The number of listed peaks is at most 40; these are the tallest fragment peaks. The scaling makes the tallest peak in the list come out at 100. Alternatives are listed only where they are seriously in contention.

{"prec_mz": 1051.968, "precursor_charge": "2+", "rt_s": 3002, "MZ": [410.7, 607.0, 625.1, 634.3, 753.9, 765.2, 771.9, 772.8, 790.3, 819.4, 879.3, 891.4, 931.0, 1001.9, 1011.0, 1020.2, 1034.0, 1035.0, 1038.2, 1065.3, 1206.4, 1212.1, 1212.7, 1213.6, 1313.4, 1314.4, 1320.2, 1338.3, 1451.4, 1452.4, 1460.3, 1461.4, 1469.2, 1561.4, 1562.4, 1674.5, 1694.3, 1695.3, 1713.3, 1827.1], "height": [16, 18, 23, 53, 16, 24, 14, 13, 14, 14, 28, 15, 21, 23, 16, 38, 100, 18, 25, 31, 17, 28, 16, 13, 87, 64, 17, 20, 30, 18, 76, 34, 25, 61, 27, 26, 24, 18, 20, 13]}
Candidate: ELGELTFTM(+15.99)WNMGWDEK (0.99)
Theoretical neutral mass: 2101.9125 Da; Cleavages seen: 10 of 16; Neutral mass: 2101.921 Da
Assigned peaks:
ion	m/z
y9 2+	607.0
b6-H2O	625.1
y5	634.3
y6	765.2
b7	790.3
y7	879.3
b8	891.4
y15 2+	931.0
b9-H2O	1020.2
b9	1038.2
y8	1065.3
b10-H2O	1206.4
y9	1212.1
y10	1313.4
y10 isotope	1314.4
b11	1338.3
b12-H2O	1451.4
y11	1460.3
y11 isotope	1461.4
b12	1469.2
y12	1561.4
y12 isotope	1562.4
y13	1674.5
b14-H2O	1694.3
b14-H2O isotope	1695.3

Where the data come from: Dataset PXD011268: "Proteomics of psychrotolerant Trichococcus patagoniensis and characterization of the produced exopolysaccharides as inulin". organism=Trichococcus patagoniensis. The sample: strain: DSM 18806T; material: cells; treatment: growth at 30 °C; extract: French press lysate, in-gel tryptic digest; fraction: gel slice c. Proteins were proteolysed with trypsin. Fragmentation: CID; instrument: LTQ Orbitrap. Expect fragment mass errors of up to 0.5 m/z.